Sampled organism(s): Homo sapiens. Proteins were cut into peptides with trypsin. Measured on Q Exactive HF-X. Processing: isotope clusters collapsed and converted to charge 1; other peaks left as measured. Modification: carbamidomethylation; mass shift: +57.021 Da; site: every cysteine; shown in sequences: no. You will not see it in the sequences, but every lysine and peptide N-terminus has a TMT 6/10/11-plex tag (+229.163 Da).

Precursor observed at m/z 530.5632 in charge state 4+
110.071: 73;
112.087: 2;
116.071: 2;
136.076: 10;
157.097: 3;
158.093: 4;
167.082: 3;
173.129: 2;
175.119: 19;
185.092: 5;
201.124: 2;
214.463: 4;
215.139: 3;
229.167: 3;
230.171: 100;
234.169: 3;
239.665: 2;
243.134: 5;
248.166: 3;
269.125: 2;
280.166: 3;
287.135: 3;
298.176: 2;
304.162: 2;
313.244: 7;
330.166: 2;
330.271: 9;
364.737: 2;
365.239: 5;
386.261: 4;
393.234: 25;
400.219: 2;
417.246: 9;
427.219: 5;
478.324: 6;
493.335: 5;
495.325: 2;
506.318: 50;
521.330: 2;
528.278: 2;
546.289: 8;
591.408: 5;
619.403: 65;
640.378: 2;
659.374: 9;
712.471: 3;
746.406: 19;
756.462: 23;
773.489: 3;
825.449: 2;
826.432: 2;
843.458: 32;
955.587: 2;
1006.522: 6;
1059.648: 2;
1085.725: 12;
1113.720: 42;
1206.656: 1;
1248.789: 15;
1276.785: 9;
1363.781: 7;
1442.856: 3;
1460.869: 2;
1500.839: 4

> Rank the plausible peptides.
YIIHKYPSLELER
Estimated confidence: 99%

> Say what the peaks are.
y1 175.119, y2 304.162, y3 417.246, y4 546.289, y5 659.374, y6 746.406, y7 843.458, y8 1006.522, y9 1363.781, y10 1500.839, b1 393.234, b2 506.318, b3 619.403, b4 756.462, b5 1113.720, b6 1276.785, b8 1460.869, y1-NH3 158.093, y2-NH3 287.135, y3-NH3 400.219, y4-H2O 528.278, y7-H2O 825.449, y7-NH3 826.432, b8-H2O 1442.856, a1 365.239, a2 478.324, a3 591.408, a5 1085.725, a6 1248.789, int(PS-CO) 157.097, int(PS-H2O) 167.082, int(SL-CO) 173.129, int(PS) 185.092, int(SL) 201.124, int(LE-CO) 215.139, int(LE) 243.134, int(PSL-H2O) 280.166, int(PSL) 298.176, int(SLE) 330.166, int(PSLE) 427.219, int(KY-CO) 493.335, int(HK) 495.325, int(KY) 521.330, H immonium 110.071, R-NH3 immonium 112.087, Y immonium 136.076, cleaved tag 230.171

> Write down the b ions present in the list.
b1, b2, b3, b4, b5, b6 and b8.

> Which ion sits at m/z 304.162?
The ion y2 gives the peak at m/z 304.162; it corresponds to the last 2 residues (ER), charge 1+.

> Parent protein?
Heterochromatin protein 1-binding protein 3 (HP1BP3, Q5SSJ5), residues 186 to 198.

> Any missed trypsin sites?
1, namely after K5.